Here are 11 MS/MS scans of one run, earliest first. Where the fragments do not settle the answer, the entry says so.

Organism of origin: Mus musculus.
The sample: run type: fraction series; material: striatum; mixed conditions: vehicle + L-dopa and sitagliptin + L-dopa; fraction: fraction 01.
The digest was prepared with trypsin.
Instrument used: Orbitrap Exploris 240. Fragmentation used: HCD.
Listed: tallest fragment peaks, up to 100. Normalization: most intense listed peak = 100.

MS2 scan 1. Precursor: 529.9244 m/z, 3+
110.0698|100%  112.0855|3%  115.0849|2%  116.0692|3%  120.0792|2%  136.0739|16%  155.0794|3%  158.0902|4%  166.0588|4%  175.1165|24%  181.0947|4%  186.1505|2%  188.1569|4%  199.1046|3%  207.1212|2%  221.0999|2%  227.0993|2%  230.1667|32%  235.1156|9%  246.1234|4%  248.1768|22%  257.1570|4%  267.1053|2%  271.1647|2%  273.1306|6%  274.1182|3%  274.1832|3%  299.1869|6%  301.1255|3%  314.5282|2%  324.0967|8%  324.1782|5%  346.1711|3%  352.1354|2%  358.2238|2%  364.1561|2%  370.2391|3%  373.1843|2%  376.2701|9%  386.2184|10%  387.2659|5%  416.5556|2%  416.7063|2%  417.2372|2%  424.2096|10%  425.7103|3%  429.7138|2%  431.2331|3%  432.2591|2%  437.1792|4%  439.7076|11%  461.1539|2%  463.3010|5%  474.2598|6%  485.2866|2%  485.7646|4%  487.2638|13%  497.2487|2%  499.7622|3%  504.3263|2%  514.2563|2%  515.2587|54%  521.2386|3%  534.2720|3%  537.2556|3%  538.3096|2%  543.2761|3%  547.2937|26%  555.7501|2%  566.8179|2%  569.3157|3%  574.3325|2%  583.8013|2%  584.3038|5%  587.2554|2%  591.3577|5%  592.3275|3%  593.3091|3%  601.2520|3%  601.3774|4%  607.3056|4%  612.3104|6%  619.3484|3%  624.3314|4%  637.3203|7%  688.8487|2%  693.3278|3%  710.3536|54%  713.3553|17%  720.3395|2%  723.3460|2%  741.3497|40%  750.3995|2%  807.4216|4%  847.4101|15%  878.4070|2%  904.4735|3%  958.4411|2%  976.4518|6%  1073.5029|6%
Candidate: [TMT6plex]-S[Dehydrated]SEPEHYC[Carbamidomethyl]LVR (favoured); else [TMT6plex]-SS[Dehydrated]EPEHYC[Carbamidomethyl]LVR (outside chance)
These differ only in where the modification sits.
Fragment assignments (top candidate):
mz,ion
110.0698,H immonium
112.0855,R-NH3 immonium
136.0739,Y immonium
158.0902,y_1-NH3+
175.1165,y_1+
199.1046,int EP-CO
227.0993,int EP
230.1667,whole tag
246.1234,int C[Carbamidomethyl]L-CO
257.1570,y_2-NH3+
267.1053,int EH
273.1306,int HY-CO
274.1182,int C[Carbamidomethyl]L
274.1832,y_2+
299.1869,b_1+
301.1255,int HY
324.0967,int YC[Carbamidomethyl]
358.2238,a_2+
364.1561,int PEH
370.2391,y_3-NH3+
373.1843,int C[Carbamidomethyl]LV
386.2184,b_2+
387.2659,y_3+
424.2096,y_6++
437.1792,int YC[Carbamidomethyl]L
439.7076,b_6++
461.1539,int HYC[Carbamidomethyl]
487.2638,a_3+
497.2487,b_3-H2O+
515.2587,b_3+
521.2386,b_7++
537.2556,y_8++
547.2937,y_4+
601.2520,b_8++
612.3104,b_4+
693.3278,y_5-NH3+
710.3536,y_5+
713.3553,a_5+
723.3460,b_5-H2O+
741.3497,b_5+
847.4101,y_6+
878.4070,b_6+
958.4411,y_7-H2O+
976.4518,y_7+
1073.5029,y_8+

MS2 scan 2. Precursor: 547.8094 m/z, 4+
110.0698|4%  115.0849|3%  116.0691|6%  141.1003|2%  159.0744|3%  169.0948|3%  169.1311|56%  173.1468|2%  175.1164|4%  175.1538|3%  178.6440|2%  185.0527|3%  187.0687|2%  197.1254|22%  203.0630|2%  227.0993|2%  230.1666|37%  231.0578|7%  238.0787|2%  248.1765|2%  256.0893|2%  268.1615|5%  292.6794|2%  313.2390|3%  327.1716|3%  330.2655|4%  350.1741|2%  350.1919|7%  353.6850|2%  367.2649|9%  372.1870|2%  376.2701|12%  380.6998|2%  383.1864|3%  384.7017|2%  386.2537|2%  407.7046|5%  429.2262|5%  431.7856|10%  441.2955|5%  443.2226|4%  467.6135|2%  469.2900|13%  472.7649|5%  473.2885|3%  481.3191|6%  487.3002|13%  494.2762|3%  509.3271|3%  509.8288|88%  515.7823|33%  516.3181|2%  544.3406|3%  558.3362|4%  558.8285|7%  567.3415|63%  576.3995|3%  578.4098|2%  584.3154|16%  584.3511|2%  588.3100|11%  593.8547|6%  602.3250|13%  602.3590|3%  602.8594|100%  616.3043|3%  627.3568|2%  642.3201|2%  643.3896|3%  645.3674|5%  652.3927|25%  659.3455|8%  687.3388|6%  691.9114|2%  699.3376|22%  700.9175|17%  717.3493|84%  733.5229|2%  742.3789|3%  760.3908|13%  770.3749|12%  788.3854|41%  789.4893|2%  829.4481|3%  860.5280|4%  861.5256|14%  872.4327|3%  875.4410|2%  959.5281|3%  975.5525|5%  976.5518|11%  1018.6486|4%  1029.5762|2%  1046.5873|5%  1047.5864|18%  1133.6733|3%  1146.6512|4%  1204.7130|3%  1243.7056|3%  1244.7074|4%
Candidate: EK[TMT6plex]DDAPVADGVEK[TMT6plex]K[TMT6plex] (secure)
Chemical formula: C87[13C]12H165N20[15N]3O31
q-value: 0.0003
Residues the ladder does not order: E1-K2
Fragment assignments:
mz,ion
141.1003,int AP-CO
159.0744,int DA-CO
169.0948,int AP
169.1311,int PV-CO
187.0687,int DA
197.1254,int PV
203.0630,int DD-CO
230.1666,whole tag
231.0578,int DD
268.1615,int APV
350.1741,b_4-H2O++
367.2649,y_2++
376.2701,y_1+
383.1864,int DAPV
431.7856,y_3++
443.2226,b_6++
467.6135,y_9+++
469.2900,b_2-H2O+
473.2885,int K[TMT6plex]D
481.3191,y_4++
487.3002,b_2+
509.8288,y_5++
558.3362,y_6-H2O++
558.8285,y_6-NH3++
567.3415,y_6++
584.3154,b_3-H2O+
588.3100,int K[TMT6plex]DD
593.8547,y_7-H2O++
602.3250,b_3+
602.8594,y_7++
643.3896,y_8-H2O++
652.3927,y_8++
659.3455,int K[TMT6plex]DDA
691.9114,y_9-H2O++
699.3376,b_4-H2O+
700.9175,y_9++
717.3493,b_4+
733.5229,y_2+
760.3908,a_5+
770.3749,b_5-H2O+
788.3854,b_5+
1018.6486,y_5+
1133.6733,y_6+
1204.7130,y_7+

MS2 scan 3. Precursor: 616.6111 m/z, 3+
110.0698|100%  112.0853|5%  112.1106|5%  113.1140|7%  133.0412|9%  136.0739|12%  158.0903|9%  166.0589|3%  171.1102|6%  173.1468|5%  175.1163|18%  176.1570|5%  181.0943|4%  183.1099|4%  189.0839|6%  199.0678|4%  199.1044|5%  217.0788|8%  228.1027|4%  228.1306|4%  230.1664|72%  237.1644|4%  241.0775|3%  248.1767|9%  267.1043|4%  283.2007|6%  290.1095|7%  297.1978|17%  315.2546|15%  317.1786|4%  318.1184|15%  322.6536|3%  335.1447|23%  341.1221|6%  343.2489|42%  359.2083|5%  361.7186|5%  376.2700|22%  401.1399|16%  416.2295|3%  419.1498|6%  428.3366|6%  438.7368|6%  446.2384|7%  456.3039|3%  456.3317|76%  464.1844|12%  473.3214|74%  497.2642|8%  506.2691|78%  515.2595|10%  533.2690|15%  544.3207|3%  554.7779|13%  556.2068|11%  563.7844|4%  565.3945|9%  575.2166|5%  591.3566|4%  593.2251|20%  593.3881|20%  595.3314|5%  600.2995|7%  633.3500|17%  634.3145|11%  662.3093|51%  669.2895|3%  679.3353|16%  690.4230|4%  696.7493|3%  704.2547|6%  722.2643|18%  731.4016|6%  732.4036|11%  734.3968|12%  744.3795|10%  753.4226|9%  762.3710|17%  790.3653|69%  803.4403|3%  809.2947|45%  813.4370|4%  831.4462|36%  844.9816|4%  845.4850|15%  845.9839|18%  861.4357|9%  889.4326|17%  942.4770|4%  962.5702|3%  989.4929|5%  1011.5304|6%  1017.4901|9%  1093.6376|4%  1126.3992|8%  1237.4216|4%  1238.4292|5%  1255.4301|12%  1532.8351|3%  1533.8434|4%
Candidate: [TMT6plex]-IIHED[Dehydrated]GYSEEEC[Carbamidomethyl]R (probable)
Chemical formula: C75[13C]4H119N20[15N]O28S
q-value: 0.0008
Residues the ladder does not order: D5-G6
Fragment assignments:
mz,ion
110.0698,H immonium
112.0853,R-NH3 immonium
133.0412,C(cam) immonium
136.0739,Y immonium
158.0903,y_1-NH3+
175.1163,y_1+
230.1664,whole tag
297.1978,b_3++
315.2546,a_1+
318.1184,y_2-NH3+
335.1447,y_2+
343.2489,b_1+
361.7186,b_4++
419.1498,y_10+++
428.3366,a_2+
438.7368,b_6++
456.3317,b_2+
464.1844,y_3+
554.7779,b_8-H2O++
563.7844,b_8++
565.3945,a_3+
575.2166,y_4-H2O+
593.2251,y_4+
593.3881,b_3+
696.7493,y_11++
704.2547,y_5-H2O+
722.2643,y_5+
809.2947,y_6+
1126.3992,y_9+
1237.4216,y_10-H2O+
1238.4292,y_10-H2O+ M+1
1255.4301,y_10+

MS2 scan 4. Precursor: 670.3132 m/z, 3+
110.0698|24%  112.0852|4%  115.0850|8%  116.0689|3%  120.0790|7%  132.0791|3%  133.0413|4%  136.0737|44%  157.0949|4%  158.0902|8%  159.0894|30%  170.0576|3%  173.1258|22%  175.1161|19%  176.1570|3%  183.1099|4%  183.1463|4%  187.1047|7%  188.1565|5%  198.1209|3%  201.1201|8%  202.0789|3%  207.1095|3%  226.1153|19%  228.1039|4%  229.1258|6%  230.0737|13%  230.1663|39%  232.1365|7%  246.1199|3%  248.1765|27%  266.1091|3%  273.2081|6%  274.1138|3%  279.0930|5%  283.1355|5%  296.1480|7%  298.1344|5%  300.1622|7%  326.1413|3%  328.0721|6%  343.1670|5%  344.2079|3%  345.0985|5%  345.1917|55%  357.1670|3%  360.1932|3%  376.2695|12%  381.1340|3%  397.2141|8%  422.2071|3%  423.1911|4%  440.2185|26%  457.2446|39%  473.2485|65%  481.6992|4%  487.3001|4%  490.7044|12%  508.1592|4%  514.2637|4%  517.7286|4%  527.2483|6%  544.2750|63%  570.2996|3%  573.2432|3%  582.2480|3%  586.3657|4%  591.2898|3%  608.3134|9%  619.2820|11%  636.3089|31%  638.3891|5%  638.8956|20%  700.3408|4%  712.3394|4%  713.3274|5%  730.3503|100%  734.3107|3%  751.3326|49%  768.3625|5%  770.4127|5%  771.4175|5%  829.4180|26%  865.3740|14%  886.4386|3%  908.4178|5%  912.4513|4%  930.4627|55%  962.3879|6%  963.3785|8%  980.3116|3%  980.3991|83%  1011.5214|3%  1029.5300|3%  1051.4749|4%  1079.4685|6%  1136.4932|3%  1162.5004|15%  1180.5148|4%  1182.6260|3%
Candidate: [TMT6plex]-N[Deamidated]QYDNDVTVWSPQGR (probable)
Chemical formula: C84[13C]4H130N23[15N]O30
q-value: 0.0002
Residues the ladder does not order: none
Fragment assignments:
mz,ion
112.0852,R-NH3 immonium
136.0737,Y immonium
158.0902,y_1-NH3+
159.0894,W immonium
173.1258,int VT-CO
175.1161,y_1+
183.1099,int VT-H2O
198.1209,int PQ-CO
201.1201,int VT
202.0789,int DN-CO
226.1153,int PQ
229.1258,y_4++
230.0737,int DN
230.1663,whole tag
232.1365,y_2+
246.1199,int WS-CO
274.1138,int WS
279.0930,int YD
283.1355,int PQG
343.1670,y_3-NH3+
345.0985,int DND
345.1917,b_1+
357.1670,y_6-NH3++
360.1932,y_3+
440.2185,y_4-NH3+
457.2446,y_4+
473.2485,b_2+
508.1592,int YDND
527.2483,y_5-NH3+
544.2750,y_5+
608.3134,a_3+
619.2820,b_3-NH3+
636.3089,b_3+
712.3394,y_6-H2O+
713.3274,y_6-NH3+
730.3503,y_6+
734.3107,b_4-NH3+
751.3326,b_4+
829.4180,y_7+
865.3740,b_5+
912.4513,y_8-H2O+
930.4627,y_8+
962.3879,b_6-H2O+
963.3785,b_6-NH3+
980.3991,b_6+
1011.5214,y_9-H2O+
1029.5300,y_9+
1051.4749,a_7+
1079.4685,b_7+
1162.5004,b_8-H2O+
1180.5148,b_8+

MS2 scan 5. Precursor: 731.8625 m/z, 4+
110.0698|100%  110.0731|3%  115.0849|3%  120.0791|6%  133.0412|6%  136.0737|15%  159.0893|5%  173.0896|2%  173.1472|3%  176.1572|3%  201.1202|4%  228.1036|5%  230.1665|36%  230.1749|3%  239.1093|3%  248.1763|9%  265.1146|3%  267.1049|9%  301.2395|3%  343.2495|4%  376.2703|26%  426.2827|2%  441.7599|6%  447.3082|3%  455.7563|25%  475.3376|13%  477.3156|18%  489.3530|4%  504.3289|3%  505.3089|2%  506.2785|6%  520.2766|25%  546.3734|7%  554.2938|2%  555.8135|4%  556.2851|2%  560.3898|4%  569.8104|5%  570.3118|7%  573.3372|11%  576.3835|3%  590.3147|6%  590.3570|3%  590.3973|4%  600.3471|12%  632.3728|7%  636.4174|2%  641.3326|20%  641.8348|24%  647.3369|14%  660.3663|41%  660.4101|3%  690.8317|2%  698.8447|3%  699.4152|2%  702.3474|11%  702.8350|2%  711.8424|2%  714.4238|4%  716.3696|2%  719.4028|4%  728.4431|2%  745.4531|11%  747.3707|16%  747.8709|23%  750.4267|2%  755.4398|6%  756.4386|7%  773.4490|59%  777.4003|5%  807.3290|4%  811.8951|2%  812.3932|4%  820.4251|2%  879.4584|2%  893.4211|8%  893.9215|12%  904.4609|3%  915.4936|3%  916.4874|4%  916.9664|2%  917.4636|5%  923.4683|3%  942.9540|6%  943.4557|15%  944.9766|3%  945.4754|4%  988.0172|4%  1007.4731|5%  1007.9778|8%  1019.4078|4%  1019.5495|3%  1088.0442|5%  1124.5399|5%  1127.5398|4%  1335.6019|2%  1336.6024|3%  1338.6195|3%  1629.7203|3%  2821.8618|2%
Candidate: [TMT6plex]-LTESLHEVYEPDWYGREDVK[TMT6plex] as its M+1 isotope (probable)
Chemical formula: C127[13C]8H201N29[15N]2O41
Residues the ladder does not order: T2-E3, W13-R16
Fragment assignments:
mz,ion
110.0698,H immonium
136.0737,Y immonium
159.0893,W immonium
201.1202,int SL
230.1665,whole tag
239.1093,int HE-CO
267.1049,int HE
343.2495,b_1+
376.2703,y_1+
426.2827,b_2-H2O+
455.7563,b_6++
475.3376,y_2+
520.2766,b_7++
569.8104,b_8++
570.3118,b_8++ M+1
573.3372,b_3+
590.3570,y_3+
632.3728,a_4+
641.3326,y_8++
641.8348,y_8++ M+1
660.3663,b_4+
698.8447,y_9++
719.4028,y_4+
745.4531,a_5+
747.3707,y_10++
747.8709,y_10++ M+1
755.4398,b_5-H2O+
756.4386,b_5-H2O+ M+1
773.4490,b_5+
811.8951,y_11++
812.3932,y_11++ M+1
893.4211,y_12++
893.9215,y_12++ M+1
915.4936,y_6-NH3+
942.9540,y_13++
943.4557,y_13++ M+1
1007.4731,y_14++
1007.9778,y_14++ M+1

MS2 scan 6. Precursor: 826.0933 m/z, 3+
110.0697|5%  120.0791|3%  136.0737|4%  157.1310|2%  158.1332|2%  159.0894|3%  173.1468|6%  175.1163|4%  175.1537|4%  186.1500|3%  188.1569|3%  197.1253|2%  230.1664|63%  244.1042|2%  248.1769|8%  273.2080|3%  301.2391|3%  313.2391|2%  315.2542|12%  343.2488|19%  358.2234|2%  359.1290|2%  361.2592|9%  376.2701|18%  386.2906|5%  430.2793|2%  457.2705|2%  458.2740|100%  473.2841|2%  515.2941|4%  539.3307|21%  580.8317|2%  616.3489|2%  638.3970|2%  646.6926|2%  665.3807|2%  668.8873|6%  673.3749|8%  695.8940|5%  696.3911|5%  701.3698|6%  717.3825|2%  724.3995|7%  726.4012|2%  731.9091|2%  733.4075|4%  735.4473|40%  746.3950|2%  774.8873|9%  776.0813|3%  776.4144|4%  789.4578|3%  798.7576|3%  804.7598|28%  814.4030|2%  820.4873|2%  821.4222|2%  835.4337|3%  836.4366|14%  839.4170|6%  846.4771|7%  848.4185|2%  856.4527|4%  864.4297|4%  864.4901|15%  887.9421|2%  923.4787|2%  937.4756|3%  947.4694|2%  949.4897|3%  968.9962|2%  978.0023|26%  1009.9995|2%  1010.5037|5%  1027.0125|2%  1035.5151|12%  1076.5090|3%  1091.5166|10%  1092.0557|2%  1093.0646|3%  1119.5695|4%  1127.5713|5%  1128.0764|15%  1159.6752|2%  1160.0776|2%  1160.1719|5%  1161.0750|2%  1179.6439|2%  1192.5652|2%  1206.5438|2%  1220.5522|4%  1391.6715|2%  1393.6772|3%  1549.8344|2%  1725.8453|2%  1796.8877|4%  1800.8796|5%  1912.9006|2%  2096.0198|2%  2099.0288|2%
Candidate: [TMT6plex]-LN[Deamidated]GWYM[Oxidation]EK[TMT6plex]DEPVYK[TMT6plex] (secure)
Chemical formula: C106[13C]12H177N20[15N]3O32S
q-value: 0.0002
Residues the ladder does not order: K8-D9
Fragment assignments:
mz,ion
136.0737,Y immonium
159.0894,W immonium
197.1253,int PV
230.1664,whole tag
244.1042,int GW
315.2542,a_1+
343.2488,b_1+
359.1290,int N[Deamidated]GW
376.2701,y_1+
430.2793,a_2+
458.2740,b_2+
473.2841,int K[TMT6plex]D
515.2941,b_3+
539.3307,y_2+
638.3970,y_3+
668.8873,y_7++
673.3749,a_4+
701.3698,b_4+
724.3995,y_8-H2O++
733.4075,y_8++
735.4473,y_4+
804.7598,precursor-CH4SO+++
836.4366,a_5+
846.4771,y_5-H2O+
864.4297,b_5+
864.4901,y_5+
947.4694,b_6-CH4SO+
978.0023,y_12-CH4SO++
1009.9995,y_12++
1010.5037,y_12++ M+1
1076.5090,b_7-CH4SO+

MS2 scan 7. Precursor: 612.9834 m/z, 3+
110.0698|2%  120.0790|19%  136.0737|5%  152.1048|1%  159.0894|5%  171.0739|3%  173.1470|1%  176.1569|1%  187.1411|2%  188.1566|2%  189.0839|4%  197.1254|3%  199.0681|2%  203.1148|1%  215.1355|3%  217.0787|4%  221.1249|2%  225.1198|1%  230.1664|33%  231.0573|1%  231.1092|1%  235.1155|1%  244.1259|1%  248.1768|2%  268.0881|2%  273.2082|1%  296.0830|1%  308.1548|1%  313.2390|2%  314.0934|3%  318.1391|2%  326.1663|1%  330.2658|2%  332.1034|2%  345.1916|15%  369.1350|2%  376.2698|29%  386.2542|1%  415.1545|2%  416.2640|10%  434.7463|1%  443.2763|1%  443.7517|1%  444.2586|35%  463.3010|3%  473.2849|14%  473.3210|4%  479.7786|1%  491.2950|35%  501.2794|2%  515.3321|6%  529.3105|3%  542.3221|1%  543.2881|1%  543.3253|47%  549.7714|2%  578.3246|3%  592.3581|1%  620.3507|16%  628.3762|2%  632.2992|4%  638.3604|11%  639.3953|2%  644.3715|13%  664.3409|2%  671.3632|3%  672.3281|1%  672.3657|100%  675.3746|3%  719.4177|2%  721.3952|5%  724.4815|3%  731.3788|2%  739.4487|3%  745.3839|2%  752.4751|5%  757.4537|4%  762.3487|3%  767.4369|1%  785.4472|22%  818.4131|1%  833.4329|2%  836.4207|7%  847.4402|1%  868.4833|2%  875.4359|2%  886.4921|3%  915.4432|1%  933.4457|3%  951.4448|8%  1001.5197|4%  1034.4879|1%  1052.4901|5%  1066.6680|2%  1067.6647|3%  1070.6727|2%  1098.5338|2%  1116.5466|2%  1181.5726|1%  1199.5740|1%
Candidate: [TMT6plex]-DVVELTDDT[Dehydrated]FDK[TMT6plex] (favoured); else [TMT6plex]-DVVELTDD[Dehydrated]TFDK[TMT6plex] (outside chance)
These differ only in where the modification sits.
Fragment assignments (top candidate):
mz,ion
120.0790,F immonium
171.0739,int DT[Dehydrated]-CO
187.1411,int LT-CO
189.0839,int TD-CO
197.1254,int LT-H2O
199.0681,int DT[Dehydrated]
203.1148,int T[Dehydrated]F-CO
215.1355,int LT
217.0787,int TD
230.1664,whole tag
231.0573,int DD
231.1092,int T[Dehydrated]F
296.0830,int DDT[Dehydrated]-H2O
314.0934,int DDT[Dehydrated]
332.1034,int TDD
345.1916,b_1+
376.2698,y_1+
416.2640,a_2+
444.2586,b_2+
473.2849,y_2-H2O+
491.2950,y_2+
515.3321,a_3+
543.3253,b_3+
620.3507,y_3-H2O+
638.3604,y_3+
644.3715,a_4+
672.3657,b_4+
721.3952,y_4+
757.4537,a_5+
767.4369,b_5-H2O+
785.4472,b_5+
818.4131,y_5-H2O+
836.4207,y_5+
868.4833,b_6-H2O+
886.4921,b_6+
951.4448,y_6+
1001.5197,b_7+
1034.4879,y_7-H2O+
1052.4901,y_7+
1098.5338,b_8-H2O+
1116.5466,b_8+
1181.5726,b_9-H2O+
1199.5740,b_9+

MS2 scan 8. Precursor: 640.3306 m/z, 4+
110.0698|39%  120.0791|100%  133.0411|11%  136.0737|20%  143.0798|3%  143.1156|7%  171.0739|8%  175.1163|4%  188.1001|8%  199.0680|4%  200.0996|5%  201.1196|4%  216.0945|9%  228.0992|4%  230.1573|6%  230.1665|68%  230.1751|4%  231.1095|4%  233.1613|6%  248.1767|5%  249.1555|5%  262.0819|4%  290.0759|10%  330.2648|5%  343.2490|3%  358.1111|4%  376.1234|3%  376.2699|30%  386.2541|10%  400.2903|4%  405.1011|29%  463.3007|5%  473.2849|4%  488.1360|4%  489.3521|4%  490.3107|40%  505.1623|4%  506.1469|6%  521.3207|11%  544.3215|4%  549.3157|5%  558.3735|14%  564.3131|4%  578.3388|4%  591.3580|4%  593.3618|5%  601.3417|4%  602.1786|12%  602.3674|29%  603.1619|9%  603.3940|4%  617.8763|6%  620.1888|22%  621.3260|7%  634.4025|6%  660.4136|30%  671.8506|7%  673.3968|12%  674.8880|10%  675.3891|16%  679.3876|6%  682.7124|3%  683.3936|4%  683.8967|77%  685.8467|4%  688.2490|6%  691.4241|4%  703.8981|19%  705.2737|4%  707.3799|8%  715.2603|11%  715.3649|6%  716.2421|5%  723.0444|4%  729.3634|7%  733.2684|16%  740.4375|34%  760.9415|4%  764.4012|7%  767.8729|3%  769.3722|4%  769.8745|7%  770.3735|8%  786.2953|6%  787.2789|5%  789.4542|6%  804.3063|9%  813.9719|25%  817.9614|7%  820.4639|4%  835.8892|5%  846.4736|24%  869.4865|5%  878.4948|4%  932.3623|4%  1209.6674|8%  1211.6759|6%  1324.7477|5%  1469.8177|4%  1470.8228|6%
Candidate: NTC[Carbamidomethyl]EDIAQFLYK[TMT6plex]GEGLNK[TMT6plex] (secure)
Chemical formula: C107[13C]8H182N26[15N]2O35S
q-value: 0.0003
Residues the ladder does not order: N1-T2
Fragment assignments:
mz,ion
120.0791,F immonium
133.0411,C(cam) immonium
136.0737,Y immonium
188.1001,a_2+
199.0680,b_2-NH3+
200.0996,int AQ
216.0945,b_2+
230.1665,whole tag
262.0819,int TC[Carbamidomethyl]
290.0759,int C[Carbamidomethyl]E
358.1111,b_3-H2O+
376.1234,b_3+
376.2699,y_1+
405.1011,int C[Carbamidomethyl]ED
473.2849,y_2-NH3+
488.1360,b_4-NH3+
490.3107,y_2+
505.1623,b_4+
506.1469,int TC[Carbamidomethyl]ED
521.3207,int YK[TMT6plex]
544.3215,int K[TMT6plex]GE
578.3388,int YK[TMT6plex]G
593.3618,y_7-H2O++
601.3417,int K[TMT6plex]GEG
602.1786,b_5-H2O+
602.3674,y_7++
603.1619,b_5-NH3+
603.3940,y_3+
620.1888,b_5+
634.4025,int LYK[TMT6plex]
660.4136,y_4+
674.8880,y_8-H2O++
675.3891,y_8-NH3++
683.8967,y_8++
691.4241,int LYK[TMT6plex]G
705.2737,a_6+
707.3799,int YK[TMT6plex]GE
715.2603,b_6-H2O+
716.2421,b_6-NH3+
733.2684,b_6+
740.4375,y_9++
786.2953,b_7-H2O+
787.2789,b_7-NH3+
789.4542,y_5+
804.3063,b_7+
813.9719,y_10++
846.4736,y_6+
869.4865,y_11-NH3++
932.3623,b_8+

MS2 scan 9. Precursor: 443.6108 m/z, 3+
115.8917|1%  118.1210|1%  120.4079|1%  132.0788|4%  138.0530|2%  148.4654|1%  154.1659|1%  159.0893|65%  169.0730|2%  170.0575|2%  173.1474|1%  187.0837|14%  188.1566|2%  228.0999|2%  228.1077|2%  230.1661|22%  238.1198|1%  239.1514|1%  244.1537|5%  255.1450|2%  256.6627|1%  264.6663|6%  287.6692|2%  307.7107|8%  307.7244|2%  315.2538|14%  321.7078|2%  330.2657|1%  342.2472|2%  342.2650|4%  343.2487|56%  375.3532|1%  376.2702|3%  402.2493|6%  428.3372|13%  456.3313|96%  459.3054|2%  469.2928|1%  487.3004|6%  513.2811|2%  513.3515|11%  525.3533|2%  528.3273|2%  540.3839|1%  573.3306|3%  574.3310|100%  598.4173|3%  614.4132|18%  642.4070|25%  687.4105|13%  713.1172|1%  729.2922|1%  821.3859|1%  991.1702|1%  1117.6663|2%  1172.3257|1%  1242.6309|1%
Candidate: [TMT6plex]-LLWIDT[Dehydrated]K[TMT6plex] (uncertain); else [TMT6plex]-LLWID[Dehydrated]TK[TMT6plex] (outside chance)
These differ only in where the modification sits.
Fragment assignments (top candidate):
mz,ion
159.0893,W immonium
230.1661,whole tag
287.6692,y_3++
315.2538,a_1+
343.2487,b_1+
376.2702,y_1+
428.3372,a_2+
456.3313,b_2+
459.3054,y_2+
574.3310,y_3+
614.4132,a_3+
642.4070,b_3+
687.4105,y_4+

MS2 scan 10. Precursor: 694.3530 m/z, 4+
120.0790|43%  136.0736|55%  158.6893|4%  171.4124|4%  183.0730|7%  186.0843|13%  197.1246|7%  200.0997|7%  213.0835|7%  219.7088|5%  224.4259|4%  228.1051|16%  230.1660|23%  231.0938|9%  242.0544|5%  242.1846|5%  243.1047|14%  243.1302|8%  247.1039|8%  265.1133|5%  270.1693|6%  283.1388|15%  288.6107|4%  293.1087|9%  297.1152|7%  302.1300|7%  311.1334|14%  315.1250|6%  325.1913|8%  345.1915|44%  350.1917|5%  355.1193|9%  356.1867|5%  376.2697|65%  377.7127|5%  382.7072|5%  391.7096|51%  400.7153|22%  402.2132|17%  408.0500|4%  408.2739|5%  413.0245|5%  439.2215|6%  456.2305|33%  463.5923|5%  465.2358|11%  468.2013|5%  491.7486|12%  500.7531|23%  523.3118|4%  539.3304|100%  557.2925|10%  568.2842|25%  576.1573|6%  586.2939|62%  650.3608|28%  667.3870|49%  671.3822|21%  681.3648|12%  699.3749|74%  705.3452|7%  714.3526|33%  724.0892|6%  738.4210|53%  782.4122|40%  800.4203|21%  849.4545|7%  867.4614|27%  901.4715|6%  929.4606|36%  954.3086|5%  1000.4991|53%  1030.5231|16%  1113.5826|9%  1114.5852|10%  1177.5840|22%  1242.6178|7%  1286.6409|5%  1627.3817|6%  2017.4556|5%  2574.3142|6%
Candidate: [TMT6plex]-N[Deamidated]GPSLTEALENAGIFYEAQYK[TMT6plex] (secure)
Chemical formula: C120[13C]8H194N26[15N]2O40
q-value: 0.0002
Residues the ladder does not order: P3-S4, N11-I14
Fragment assignments:
mz,ion
120.0790,F immonium
136.0736,Y immonium
186.0843,int NA
200.0997,int AQ
213.0835,int TE-H2O
230.1660,whole tag
231.0938,int TE
243.1047,int NAG
243.1302,int LE
265.1133,int YE-CO
270.1693,y_2++
283.1388,int FY-CO
293.1087,int YE
297.1152,int ENA-H2O
302.1300,int TEA
311.1334,int FY
315.1250,int ENA
345.1915,b_1+
356.1867,int NAGI
376.2697,y_1+
402.2132,b_2+
539.3304,y_2+
568.2842,b_4-H2O+
586.2939,b_4+
650.3608,y_3-NH3+
667.3870,y_3+
671.3822,a_5+
681.3648,b_5-H2O+
699.3749,b_5+
738.4210,y_4+
782.4122,b_6-H2O+
800.4203,b_6+
849.4545,y_5-H2O+
867.4614,y_5+
901.4715,a_7+
929.4606,b_7+
1000.4991,b_8+
1030.5231,y_6+
1113.5826,b_9+
1114.5852,b_9+ M+1
1177.5840,y_7+
1242.6178,b_10+

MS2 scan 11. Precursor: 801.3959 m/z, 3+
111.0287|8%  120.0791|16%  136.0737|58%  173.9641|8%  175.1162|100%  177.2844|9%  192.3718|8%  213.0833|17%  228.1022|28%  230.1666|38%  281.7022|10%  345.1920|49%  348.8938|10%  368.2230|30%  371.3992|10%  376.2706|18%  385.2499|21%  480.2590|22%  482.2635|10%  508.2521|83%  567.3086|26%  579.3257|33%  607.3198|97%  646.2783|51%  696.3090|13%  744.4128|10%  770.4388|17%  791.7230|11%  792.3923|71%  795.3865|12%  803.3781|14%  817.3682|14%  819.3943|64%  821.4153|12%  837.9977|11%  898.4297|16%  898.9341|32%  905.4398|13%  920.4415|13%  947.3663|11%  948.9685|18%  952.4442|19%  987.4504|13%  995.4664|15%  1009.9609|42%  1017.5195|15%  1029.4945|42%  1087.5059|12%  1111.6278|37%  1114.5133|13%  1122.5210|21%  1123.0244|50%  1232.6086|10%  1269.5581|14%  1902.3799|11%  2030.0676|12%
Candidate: [TMT6plex]-DYVPDTYADVIEALSNPIR, carrying a sodium ion in place of a proton (+21.982 Da) at an undetermined site (probable)
Fragment assignments:
mz,ion
136.0737,Y immonium
175.1162,y_1+
213.0833,int PD
230.1666,whole tag
345.1920,b_1+
368.2230,y_3-NH3+
385.2499,y_3+
480.2590,a_2+
482.2635,y_4-NH3+
508.2521,b_2+
579.3257,a_3+
607.3198,b_3+
770.4388,y_7+
792.3923,y_14++
795.3865,precursor-H2O+++
819.3943,b_5+
898.4297,y_16++
898.9341,y_16++ M+1
920.4415,b_6+
1029.4945,y_18++
1111.6278,y_10+